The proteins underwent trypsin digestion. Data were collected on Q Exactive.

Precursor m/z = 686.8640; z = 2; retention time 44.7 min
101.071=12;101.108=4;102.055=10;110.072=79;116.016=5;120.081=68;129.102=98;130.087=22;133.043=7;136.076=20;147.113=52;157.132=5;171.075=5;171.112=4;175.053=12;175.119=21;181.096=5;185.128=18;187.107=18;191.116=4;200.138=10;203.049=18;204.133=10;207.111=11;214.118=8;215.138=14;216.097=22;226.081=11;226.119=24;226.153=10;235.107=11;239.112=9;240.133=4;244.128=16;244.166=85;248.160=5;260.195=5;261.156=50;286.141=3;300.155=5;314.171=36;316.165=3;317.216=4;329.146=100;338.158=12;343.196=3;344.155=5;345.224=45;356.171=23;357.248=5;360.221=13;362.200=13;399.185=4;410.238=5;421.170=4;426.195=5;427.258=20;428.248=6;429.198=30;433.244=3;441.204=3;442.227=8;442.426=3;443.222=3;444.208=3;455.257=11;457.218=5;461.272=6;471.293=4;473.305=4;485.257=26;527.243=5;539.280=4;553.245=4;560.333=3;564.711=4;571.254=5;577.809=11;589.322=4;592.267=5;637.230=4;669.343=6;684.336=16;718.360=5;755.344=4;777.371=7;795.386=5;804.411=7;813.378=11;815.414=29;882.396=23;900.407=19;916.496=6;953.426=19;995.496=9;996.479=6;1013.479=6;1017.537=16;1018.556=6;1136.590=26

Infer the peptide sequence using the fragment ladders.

With m/z 686.8640 and charge 2+, the precursor has a neutral mass of 1371.713 Da.

Reading the y ions from the C-terminus, with water plus a proton (19.018) as the start:
y1 147.113: +128.095 = K
y2 261.156: +114.043 = N
y3 360.221: +99.065 = V
y4 473.305: +113.084 = L/I
y5 560.333: +87.028 = S
y? 916.496: +356.163 = an open gap
y? 1017.537: +101.041 = T
MH+ minus the last y ion: 355.18 = an open gap

The b ladder begins at 1.007 (a proton) and is read from the N-terminus:
b? 356.171: +355.164 = an open gap
b? 457.218: +101.047 = T
b? 571.254: +114.036 = N
b? 684.336: +113.082 = L/I
b? 813.378: +129.042 = E
b? 900.407: +87.029 = S
b? 1013.479: +113.072 = L/I
From the last b ion to the whole peptide (MH+ - H2O): 341.23 = an open gap

These singly charged ions give only part of the sequence: <355.164>TNLESLVNK. Mass does not tell L from I, so L stands for either.

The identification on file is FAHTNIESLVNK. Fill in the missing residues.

355.164: FAH, 355.164 by calculation
Its calculated mass is 1371.715 Da, and the precursor gives 1371.713.

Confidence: near certain, 99%
Identified fragments: 101.108 = imm K | 102.055 = imm E | 110.072 = imm H | 120.081 = imm F | 129.102 = y1-18 | 130.087 = y1-17 | 147.113 = y1 | 191.116 = a2 | 244.128 = y2-17 | 261.156 = y2 | 338.158 = b3-18 | 343.196 = y3-17 | 356.171 = b3 | 360.221 = y3 | 444.208 = internal-NIES | 457.218 = b4 | 473.305 = y4 | 553.245 = b5-18 | 560.333 = y5 | 571.254 = b5 | 577.809 = y10^2 | 684.336 = b6 | 795.386 = b7-18 | 813.378 = b7 | 882.396 = b8-18 | 900.407 = b8 | 916.496 = y8 | 995.496 = b9-18 | 996.479 = b9-17 | 1013.479 = b9 | 1017.537 = y9 | 1136.590 = y10-18